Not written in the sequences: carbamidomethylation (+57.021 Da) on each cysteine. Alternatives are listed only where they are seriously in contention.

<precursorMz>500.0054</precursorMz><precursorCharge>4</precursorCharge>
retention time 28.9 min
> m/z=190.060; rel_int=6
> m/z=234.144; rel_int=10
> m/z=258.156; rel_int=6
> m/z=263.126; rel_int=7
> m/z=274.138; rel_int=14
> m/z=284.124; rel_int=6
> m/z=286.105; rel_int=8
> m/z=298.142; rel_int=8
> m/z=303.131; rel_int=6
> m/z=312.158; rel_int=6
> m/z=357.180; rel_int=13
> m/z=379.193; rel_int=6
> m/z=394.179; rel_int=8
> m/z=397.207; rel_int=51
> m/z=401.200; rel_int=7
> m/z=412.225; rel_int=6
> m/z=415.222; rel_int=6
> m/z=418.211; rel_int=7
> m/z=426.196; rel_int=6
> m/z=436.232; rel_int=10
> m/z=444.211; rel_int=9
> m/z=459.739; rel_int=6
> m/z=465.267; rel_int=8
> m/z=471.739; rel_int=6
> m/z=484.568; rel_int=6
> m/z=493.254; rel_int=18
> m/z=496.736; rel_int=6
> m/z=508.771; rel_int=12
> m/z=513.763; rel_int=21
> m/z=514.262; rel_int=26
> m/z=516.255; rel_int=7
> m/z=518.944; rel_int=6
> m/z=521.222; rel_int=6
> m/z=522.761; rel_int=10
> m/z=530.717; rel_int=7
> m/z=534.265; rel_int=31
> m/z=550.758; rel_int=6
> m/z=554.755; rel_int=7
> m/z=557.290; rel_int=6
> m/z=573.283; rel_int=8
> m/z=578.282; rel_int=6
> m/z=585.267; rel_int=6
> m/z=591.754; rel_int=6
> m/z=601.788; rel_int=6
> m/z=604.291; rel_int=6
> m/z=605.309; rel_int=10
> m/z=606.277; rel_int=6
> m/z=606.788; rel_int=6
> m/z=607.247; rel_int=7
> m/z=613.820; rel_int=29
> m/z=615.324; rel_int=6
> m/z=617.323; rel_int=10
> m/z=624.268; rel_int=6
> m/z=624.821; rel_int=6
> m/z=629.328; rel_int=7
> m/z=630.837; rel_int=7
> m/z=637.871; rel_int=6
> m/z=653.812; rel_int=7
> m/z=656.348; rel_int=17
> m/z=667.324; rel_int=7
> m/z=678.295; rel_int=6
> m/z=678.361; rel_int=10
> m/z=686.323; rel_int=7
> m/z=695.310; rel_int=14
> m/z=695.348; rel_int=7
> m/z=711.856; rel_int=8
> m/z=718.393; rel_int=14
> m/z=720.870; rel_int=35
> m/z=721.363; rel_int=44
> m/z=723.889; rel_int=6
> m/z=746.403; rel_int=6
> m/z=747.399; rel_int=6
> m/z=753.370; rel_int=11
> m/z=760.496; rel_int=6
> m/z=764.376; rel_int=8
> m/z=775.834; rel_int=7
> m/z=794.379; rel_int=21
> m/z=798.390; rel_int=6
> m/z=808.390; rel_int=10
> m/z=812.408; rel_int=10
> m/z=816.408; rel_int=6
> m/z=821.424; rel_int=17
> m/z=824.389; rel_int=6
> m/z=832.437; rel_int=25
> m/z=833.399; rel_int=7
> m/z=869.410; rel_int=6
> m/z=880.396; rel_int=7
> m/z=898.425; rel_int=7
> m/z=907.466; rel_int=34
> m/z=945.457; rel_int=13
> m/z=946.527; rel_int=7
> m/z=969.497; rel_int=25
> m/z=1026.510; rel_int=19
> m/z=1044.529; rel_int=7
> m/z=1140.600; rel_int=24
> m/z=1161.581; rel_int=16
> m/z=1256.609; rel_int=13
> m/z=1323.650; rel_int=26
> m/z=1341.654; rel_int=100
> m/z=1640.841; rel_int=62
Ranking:
  GADLSLVDSLGHNALHYSK | 0.99
Theoretical neutral mass: 1996.0014 Da | Error: -4.5 ppm | Protein match: Ankycorbin (Rai14, Q9EP71) | Protein positions: 208-226 | Observed mass: 1995.992 Da | Order not fixed by the main ion series: G1-L4, S9-L10, A14-L15, S18-K19
Assigned peaks: 234.144 (y2), 357.180 (b4), 379.193 (y3-18), 397.207 (y3), 415.222 (internal SLVD), 426.196 (b5-18), 436.232 (internal HNAL), 444.211 (b5), 513.763 (y9^2+), 514.262 (y9^2+ 13C), 516.255 (y4-18), 534.265 (y4), 557.290 (b6), 605.309 (y11-17^2+), 613.820 (y11^2+), 667.324 (b14-17^2+), 711.856 (y13-18^2+), 718.393 (y6), 720.870 (y13^2+), 753.370 (b8-18), 812.408 (y15-17^2+), 832.437 (y7), 969.497 (y8), 1026.510 (y9), 1323.650 (y12-18), 1341.654 (y12), 1640.841 (y15)

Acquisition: The sample was prepared from Mus musculus. Sample details: material: bone marrow myeloma cells; treatment: immunoprecipitation with anti-YBX1 antibody; extract: YBX1 immunoprecipitate, in-gel trypsin digest. Digested with trypsin. Recorded with CID fragmentation (instrument: Q Exactive HF).